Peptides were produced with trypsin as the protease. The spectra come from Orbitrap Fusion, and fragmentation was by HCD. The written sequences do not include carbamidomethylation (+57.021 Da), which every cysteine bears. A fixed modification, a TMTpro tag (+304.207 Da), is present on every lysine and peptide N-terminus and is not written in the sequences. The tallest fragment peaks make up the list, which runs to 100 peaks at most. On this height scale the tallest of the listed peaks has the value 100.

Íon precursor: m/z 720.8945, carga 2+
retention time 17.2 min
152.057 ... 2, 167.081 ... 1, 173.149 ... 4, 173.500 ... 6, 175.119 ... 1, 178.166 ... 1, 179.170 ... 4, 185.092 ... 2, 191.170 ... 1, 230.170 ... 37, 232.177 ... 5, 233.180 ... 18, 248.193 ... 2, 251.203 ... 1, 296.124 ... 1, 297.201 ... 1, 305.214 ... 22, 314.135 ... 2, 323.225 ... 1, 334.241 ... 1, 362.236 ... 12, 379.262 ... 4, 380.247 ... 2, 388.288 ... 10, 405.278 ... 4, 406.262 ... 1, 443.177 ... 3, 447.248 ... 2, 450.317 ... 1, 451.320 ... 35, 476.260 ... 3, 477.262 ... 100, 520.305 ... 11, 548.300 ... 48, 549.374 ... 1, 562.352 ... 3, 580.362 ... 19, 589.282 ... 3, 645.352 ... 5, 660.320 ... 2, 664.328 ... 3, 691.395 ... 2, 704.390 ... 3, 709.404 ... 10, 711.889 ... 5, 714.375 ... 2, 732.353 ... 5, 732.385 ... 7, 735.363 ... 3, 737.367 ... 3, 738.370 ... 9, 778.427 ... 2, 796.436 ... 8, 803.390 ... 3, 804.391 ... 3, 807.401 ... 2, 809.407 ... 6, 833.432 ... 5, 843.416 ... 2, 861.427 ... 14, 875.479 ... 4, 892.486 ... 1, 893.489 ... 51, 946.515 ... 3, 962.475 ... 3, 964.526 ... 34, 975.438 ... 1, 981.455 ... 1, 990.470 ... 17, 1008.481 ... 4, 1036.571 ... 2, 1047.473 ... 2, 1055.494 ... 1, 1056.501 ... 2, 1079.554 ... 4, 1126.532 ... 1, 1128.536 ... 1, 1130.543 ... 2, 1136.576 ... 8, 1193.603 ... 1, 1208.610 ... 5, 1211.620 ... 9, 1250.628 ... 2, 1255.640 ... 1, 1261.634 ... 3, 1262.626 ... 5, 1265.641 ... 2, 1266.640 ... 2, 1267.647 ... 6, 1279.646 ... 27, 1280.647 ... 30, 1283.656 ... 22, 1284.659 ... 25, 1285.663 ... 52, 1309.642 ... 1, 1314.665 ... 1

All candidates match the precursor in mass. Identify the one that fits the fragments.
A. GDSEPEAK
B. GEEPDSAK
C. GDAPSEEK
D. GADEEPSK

C, i.e. GDAPSEEK.

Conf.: 99%
Peak labels: 167.08: PS-H2O internal; 185.09: PS internal; 296.12: PSE-H2O internal; 305.21: cleaved tag; 314.14: PSE internal; 334.24: a1; 362.24: b1; 443.18: PSEE internal; 447.25: y5++; 451.32: y1; 477.26: b2; 520.31: a3; 548.30: b3; 562.35: y2-H2O; 580.36: y2; 645.35: b4; 691.40: y3-H2O; 704.39: a5; 709.40: y3; 711.89: parent-H2O++; 714.38: b5-H2O; 732.39: b5; 778.43: y4-H2O; 796.44: y4; 833.43: a6; 843.42: b6-H2O; 861.43: b6; 875.48: y5-H2O; 893.49: y5; 946.52: y6-H2O; 962.48: a7; 964.53: y6; 990.47: b7; 1079.55: y7